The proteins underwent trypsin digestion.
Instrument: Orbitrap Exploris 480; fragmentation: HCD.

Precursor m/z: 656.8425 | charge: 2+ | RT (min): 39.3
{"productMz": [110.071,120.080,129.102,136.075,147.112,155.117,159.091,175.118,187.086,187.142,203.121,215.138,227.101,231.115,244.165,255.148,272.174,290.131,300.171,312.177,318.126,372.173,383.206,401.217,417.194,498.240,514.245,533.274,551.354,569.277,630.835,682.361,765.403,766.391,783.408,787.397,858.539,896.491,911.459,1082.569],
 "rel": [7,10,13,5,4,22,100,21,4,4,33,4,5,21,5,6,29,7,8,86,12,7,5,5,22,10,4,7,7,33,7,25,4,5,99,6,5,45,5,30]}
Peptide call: VMWITIAADHR
Estimated probability: 0.99
Other candidates: none
Monoisotopic mass: 1311.6758 Da | Precursor mass error: -4.1 ppm | Intensity explained: 84% | Cleavages seen: 8 of 10 | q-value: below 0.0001 | Stretches of unproven order: V1-M2, A8-D9
Explained peaks:
175.118: y1
312.177: y2
498.240: y4
569.277: y5
682.361: y6
783.408: y7
896.491: y8
1082.569: y9
231.115: b2
417.194: b3
765.403: y7-18
383.206: y7-18(2+)
533.274: y9-17(2+)
203.121: a2
187.142: internal IT-28
215.138: internal IT
272.174: internal WI-28
290.131: internal MW-28
300.171: internal WI
318.126: internal MW
401.217: internal WIT
110.071: imm(H)
159.091: imm(W)